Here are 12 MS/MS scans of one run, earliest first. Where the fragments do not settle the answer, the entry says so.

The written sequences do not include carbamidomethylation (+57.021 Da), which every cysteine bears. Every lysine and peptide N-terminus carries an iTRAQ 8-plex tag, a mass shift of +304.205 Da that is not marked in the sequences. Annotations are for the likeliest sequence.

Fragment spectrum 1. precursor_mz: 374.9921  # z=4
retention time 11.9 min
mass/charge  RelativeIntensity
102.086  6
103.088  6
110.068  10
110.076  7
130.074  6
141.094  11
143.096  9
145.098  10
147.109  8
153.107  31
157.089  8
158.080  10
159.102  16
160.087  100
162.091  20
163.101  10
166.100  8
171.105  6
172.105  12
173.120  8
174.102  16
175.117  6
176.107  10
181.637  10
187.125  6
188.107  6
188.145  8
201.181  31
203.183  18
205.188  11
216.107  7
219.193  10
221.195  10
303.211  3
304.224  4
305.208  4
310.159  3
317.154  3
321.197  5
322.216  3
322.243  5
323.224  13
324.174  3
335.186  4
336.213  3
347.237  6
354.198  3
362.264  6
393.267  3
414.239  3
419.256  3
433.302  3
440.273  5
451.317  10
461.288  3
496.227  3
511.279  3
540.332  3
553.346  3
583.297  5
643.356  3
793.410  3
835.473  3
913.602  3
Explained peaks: no assignments
Matches: unknown
Precursor neutral mass: 1495.939 Da

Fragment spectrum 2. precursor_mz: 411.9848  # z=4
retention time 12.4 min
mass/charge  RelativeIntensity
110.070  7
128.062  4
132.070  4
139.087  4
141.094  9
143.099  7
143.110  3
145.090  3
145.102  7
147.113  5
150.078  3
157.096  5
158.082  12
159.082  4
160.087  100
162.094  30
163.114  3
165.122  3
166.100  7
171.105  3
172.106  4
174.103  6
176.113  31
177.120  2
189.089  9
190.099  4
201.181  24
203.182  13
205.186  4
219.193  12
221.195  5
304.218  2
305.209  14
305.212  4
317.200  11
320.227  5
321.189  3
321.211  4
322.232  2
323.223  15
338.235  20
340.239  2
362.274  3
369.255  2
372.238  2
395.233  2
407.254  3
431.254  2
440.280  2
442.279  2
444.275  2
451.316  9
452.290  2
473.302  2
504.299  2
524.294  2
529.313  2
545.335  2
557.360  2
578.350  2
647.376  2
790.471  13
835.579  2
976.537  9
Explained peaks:
451.316	y1
790.471	b4
431.254	b5²⁺
976.537	b6
524.294	b7²⁺
305.212	cleaved tag
Matches:
- RLTDADAM[Oxidation]K	fairly high
Modifications: oxidation on M8 | Source protein: ATP synthase F(1) complex subunit alpha, mitochondrial (Atp5f1a, Q03265) | Residues: 262-270 | Precursor neutral mass: 1643.910 Da | Residues whose order the peaks leave open: R1-D4

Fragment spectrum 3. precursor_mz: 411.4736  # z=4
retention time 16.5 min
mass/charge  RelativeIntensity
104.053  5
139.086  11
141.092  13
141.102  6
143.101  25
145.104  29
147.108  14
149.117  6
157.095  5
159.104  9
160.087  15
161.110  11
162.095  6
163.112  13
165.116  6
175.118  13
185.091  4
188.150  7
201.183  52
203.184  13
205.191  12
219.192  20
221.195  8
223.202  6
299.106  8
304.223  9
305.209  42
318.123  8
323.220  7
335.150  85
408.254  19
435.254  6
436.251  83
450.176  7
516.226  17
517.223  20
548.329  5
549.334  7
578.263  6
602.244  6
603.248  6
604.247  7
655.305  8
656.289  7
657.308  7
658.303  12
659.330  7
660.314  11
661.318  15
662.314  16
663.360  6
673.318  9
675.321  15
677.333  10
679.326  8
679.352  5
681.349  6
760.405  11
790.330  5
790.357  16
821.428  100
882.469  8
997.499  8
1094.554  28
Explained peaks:
175.118	y1
335.150	y2
450.176	y3
882.469	y4
997.499	y5
1094.554	y6
436.251	b1
549.334	b2
318.123	y2-NH3
408.254	a1
663.360	internal DKD
104.053	M immonium
305.209	cleaved tag
Matches:
- MLPDKDCR	high
Modifications: only the fixed ones | Source protein: Cofilin-1 (Cfl1, P18760) | Residues: 74-81 | Precursor neutral mass: 1641.865 Da | Residues whose order the peaks leave open: none

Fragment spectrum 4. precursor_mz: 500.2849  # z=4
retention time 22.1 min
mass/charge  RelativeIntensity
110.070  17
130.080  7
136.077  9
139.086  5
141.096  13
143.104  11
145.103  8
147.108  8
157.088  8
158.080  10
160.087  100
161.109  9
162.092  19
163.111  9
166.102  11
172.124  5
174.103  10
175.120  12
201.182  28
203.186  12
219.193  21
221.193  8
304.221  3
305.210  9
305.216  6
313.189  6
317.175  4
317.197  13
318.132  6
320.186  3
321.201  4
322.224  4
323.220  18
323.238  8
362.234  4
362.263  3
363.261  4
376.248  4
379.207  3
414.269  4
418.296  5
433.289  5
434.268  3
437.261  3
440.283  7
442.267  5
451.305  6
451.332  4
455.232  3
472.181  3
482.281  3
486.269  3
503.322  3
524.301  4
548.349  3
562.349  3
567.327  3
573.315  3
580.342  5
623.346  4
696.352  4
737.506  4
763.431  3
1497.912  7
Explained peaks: no assignments
Matches: unknown
Precursor neutral mass: 1997.110 Da

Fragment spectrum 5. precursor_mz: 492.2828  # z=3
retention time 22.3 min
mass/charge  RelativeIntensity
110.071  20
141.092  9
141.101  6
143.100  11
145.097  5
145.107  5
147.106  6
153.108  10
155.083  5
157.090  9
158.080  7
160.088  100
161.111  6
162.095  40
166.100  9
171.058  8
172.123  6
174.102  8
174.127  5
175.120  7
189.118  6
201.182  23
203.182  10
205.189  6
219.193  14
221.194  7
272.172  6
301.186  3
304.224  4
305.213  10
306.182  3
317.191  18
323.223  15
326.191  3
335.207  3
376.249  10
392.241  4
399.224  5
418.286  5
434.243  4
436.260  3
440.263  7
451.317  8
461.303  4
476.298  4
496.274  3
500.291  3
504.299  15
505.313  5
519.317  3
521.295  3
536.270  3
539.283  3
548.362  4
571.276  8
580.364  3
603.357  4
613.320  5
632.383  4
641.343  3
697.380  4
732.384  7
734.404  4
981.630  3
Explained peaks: no assignments
Matches: no reliable match
Precursor neutral mass: 1473.827 Da

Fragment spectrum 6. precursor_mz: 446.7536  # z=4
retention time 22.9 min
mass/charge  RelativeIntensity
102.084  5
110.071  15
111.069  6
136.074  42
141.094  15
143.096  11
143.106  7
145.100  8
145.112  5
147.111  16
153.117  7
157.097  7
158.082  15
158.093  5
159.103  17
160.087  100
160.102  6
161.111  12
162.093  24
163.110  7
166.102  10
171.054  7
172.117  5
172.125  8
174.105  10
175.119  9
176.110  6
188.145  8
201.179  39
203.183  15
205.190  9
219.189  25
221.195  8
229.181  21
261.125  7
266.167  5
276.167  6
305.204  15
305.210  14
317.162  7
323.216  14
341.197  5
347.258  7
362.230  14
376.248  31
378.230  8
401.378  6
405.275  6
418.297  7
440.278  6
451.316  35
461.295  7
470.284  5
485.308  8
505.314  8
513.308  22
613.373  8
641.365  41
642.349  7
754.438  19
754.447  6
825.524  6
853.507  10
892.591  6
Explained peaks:
451.316	y1
376.248	b1
513.308	b2
641.365	b3
754.447	b4
485.308	a2
613.373	a3
110.071	H immonium
136.074	Y immonium
305.210	cleaved tag
Matches:
- AHQLVMEGYK	fairly high
Modifications: only the fixed ones | Source protein: Serine/threonine-protein phosphatase 4 catalytic subunit (Ppp4c, P97470) | Residues: 237-246 | Precursor neutral mass: 1782.985 Da | Residues whose order the peaks leave open: V5-Y9

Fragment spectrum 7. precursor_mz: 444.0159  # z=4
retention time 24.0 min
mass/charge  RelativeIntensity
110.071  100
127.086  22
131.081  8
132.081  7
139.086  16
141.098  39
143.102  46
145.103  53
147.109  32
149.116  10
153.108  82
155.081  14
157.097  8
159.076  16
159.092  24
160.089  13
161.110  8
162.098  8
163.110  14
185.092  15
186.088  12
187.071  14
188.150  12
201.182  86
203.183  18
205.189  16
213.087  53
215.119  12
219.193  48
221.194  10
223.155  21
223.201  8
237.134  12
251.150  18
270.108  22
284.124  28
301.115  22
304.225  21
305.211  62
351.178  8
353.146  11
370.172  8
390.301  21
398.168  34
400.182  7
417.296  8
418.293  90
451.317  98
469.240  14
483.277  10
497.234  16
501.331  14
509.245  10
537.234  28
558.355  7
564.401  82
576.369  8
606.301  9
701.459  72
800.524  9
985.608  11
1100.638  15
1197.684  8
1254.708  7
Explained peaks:
451.317	y1
564.401	y2
701.459	y3
800.524	y4
985.608	y6
1100.638	y7
1197.684	y8
1254.708	y9
418.293	b1
576.369	b3
501.331	b2-H2O
558.355	b3-H2O
390.301	a1
270.108	internal GPD
284.124	internal PDA
301.115	internal DAN
351.178	internal NVH
398.168	internal PDAN
400.182	internal DANV
497.234	internal PDANV
110.071	H immonium
305.211	cleaved tag
Matches:
- ITGPDANVHLK	high
Modifications: only the fixed ones | Source protein: AHNAK nucleoprotein (Ahnak, E9Q616) | Residues: 4694-4704 | Precursor neutral mass: 1772.034 Da | Residues whose order the peaks leave open: A6-N7

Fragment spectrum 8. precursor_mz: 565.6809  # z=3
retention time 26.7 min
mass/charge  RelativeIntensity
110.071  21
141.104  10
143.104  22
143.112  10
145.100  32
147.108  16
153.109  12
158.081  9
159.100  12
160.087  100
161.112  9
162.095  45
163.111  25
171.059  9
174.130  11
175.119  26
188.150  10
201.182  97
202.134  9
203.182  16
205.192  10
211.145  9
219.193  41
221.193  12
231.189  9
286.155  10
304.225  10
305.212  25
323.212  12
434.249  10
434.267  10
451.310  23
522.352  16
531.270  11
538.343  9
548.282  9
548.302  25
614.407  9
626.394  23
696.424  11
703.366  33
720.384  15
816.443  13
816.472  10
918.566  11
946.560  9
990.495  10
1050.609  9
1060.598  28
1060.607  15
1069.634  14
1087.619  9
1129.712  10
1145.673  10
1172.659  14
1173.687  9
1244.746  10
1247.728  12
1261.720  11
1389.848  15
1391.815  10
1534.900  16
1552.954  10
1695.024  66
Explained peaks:
451.310	y1
522.352	y2
720.384	b4
946.560	b6
1060.607	b7
1173.687	b8
1244.746	b9
703.366	b4-NH3
816.443	b5-NH3
918.566	a6
1695.024	precursor
305.212	cleaved tag
Matches:
- SGRDLINLAK	fairly high
Modifications: only the fixed ones | Source protein: rRNA 2'-O-methyltransferase fibrillarin (Fbl, P35550) | Residues: 202-211 | Precursor neutral mass: 1694.021 Da | Residues whose order the peaks leave open: S1-D4

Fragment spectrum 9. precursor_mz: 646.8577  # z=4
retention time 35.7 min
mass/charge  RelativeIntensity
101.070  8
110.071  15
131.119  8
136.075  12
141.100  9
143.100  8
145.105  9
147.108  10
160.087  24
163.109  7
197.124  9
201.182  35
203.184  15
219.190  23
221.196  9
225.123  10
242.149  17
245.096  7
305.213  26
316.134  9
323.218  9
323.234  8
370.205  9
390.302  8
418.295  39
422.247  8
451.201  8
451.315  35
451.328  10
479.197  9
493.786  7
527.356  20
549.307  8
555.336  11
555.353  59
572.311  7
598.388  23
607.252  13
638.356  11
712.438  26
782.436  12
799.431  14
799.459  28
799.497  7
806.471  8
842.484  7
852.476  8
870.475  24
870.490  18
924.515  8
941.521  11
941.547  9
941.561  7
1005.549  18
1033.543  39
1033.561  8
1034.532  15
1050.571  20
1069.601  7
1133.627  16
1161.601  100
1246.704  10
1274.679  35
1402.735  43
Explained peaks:
451.315	y1
598.388	y2
712.438	y3
799.459	y4
870.490	y5
941.547	y6
1069.601	y7
418.295	b1
555.353	b2
799.431	b4
870.475	b5
1033.543	b6
1161.601	b7
1274.679	b8
1402.735	b9
782.436	y4-NH3
924.515	y6-NH3
852.476	b5-H2O
390.302	a1
527.356	a2
842.484	a5
1005.549	a6
242.149	internal QL
245.096	internal PM[Oxidation]
316.134	internal PM[Oxidation]A
370.205	internal QLQ
479.197	internal PM[Oxidation]AY
607.252	internal PM[Oxidation]AYQ
101.070	Q immonium
110.071	H immonium
136.075	Y immonium
305.213	cleaved tag
Matches:
- IHPM[Oxidation]AYQLQLQAASNFK	high
Modifications: oxidation on M4 | Source protein: Casein kinase II subunit beta (Csnk2b, P67871) | Residues: 192-208 | Precursor neutral mass: 2583.402 Da | Residues whose order the peaks leave open: P3-M4

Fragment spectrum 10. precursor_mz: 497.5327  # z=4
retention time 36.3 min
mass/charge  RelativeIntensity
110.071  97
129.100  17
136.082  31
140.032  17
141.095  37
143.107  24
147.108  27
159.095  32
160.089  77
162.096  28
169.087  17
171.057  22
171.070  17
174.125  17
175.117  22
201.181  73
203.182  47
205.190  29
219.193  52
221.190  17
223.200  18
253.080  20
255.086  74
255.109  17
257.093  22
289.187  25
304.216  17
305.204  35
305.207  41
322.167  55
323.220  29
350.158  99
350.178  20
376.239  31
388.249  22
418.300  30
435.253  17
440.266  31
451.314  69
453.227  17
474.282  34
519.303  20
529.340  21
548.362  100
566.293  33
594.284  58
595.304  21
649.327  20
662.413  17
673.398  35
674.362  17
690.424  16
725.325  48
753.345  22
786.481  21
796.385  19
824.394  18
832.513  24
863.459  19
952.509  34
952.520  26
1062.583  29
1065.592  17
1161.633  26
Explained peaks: no assignments
Matches: no confident match
Precursor neutral mass: 1986.102 Da

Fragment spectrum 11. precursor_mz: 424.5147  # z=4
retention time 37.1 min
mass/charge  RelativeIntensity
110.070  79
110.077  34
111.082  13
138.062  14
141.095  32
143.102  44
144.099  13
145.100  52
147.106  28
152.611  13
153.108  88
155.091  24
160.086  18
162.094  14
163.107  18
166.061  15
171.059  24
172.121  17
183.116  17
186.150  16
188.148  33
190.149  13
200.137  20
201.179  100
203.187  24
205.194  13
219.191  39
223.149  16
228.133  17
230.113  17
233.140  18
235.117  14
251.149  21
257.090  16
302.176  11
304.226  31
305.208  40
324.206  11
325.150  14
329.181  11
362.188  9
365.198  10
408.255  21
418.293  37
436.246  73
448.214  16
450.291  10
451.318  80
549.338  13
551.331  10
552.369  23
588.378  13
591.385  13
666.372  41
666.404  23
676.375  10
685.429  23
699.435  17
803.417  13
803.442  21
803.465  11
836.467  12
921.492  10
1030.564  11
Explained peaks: no assignments
Matches: none found
Precursor neutral mass: 1694.030 Da

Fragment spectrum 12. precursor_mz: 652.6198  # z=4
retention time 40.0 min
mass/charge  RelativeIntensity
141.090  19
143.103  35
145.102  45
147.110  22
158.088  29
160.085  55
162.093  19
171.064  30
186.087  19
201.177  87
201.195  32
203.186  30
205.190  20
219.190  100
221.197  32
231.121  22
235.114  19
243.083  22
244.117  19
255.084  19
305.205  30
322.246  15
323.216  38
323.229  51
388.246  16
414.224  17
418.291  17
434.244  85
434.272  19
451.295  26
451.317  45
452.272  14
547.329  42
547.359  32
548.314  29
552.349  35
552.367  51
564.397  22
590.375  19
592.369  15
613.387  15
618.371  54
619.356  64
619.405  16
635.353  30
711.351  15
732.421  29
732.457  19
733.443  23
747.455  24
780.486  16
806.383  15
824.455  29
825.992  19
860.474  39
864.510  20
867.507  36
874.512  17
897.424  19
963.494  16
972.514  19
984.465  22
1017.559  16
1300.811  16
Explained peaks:
451.317	y1
552.367	y2
780.486	y4
867.507	y5
874.512	y10²⁺
547.329	b2
618.371	b3
732.421	b4
860.474	b5
963.494	b12-NH3²⁺
590.375	a3
Matches:
- ELANQVSKDFSDITK	fairly high
Modifications: only the fixed ones | Source protein: Nucleolar RNA helicase 2 (Ddx21, Q9JIK5) | Residues: 343-357 | Precursor neutral mass: 2606.450 Da | Residues whose order the peaks leave open: E1-L2, V6-F10, D12-I13

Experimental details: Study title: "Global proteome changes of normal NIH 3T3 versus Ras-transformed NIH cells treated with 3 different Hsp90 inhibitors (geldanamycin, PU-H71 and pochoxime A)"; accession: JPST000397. The sample originates from Mus musculus. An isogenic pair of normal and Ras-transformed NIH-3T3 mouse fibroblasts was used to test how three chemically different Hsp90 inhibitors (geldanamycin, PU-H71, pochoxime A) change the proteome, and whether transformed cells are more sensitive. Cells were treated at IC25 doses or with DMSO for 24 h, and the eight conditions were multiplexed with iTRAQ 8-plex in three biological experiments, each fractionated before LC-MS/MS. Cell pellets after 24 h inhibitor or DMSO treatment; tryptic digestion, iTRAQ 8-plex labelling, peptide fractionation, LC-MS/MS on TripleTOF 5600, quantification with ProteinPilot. Conditions of this sample: material: cultured fibroblast cells; time: 24 h treatment; medium: DMEM with 10% fetal bovine serum; mixed in run: normal NIH-3T3 and Ras-transformed NIH-3T3 cells treated with vehicle (DMSO), geldanamycin, PU-H71 or pochoxime A. Protease: trypsin. The instrument used was TripleTOF 5600.